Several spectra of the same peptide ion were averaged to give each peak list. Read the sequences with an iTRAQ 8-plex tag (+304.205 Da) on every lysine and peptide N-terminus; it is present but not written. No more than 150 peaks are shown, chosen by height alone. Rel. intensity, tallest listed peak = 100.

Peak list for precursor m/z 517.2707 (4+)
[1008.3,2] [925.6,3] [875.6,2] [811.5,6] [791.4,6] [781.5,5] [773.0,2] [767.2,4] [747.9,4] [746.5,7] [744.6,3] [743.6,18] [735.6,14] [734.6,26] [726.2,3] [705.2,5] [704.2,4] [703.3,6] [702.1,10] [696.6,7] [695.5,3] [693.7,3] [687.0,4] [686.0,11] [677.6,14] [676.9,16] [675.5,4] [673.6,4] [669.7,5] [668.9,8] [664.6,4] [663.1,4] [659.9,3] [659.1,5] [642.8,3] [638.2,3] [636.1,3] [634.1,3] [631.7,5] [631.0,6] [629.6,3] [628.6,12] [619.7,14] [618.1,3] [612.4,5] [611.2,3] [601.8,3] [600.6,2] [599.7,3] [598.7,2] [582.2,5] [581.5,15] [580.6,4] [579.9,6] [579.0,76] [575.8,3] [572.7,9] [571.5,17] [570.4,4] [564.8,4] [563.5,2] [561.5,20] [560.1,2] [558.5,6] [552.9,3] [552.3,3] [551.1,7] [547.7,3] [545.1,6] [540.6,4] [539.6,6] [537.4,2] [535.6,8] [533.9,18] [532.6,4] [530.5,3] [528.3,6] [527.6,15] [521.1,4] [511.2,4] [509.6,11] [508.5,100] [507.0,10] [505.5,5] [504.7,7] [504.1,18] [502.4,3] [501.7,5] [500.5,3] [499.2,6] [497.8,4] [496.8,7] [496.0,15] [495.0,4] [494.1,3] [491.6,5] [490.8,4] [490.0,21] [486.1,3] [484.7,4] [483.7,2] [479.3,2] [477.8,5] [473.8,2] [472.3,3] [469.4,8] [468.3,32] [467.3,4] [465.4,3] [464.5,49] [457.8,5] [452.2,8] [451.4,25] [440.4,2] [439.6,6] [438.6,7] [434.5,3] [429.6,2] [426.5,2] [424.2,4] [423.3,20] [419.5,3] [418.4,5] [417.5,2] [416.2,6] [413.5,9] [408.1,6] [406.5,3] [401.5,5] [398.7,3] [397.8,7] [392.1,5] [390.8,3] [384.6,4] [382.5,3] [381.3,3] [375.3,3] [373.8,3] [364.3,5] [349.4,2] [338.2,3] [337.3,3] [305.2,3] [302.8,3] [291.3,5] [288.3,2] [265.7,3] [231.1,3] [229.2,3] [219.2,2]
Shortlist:
* YLDDNTIFHLNPSGR, probability 0.90
Mods: only the fixed ones | Molecular formula: C85[13C]7H140N25[15N]O28 | Share of listed intensity explained: 22% | Protein: S-adenosylmethionine synthase 3 (METK3, Q9SJL8) | Location: 223-237
Peak assignments: 416.2 is y4, 464.5 is y8++, 468.3 is b1, 469.4 is b1 iso1, 496.0 is y13+++, 533.9 is y14+++, 561.5 is b7-H2O++, 571.5 is y10++, 581.5 is b2, 628.6 is y11++, 676.9 is y12-H2O++, 686.0 is y12++, 743.6 is y13++, 811.5 is b4

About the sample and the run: Derived from Arabidopsis thaliana. The experiment used CID for fragmentation. Fragment m/z values are accurate only to about 0.5.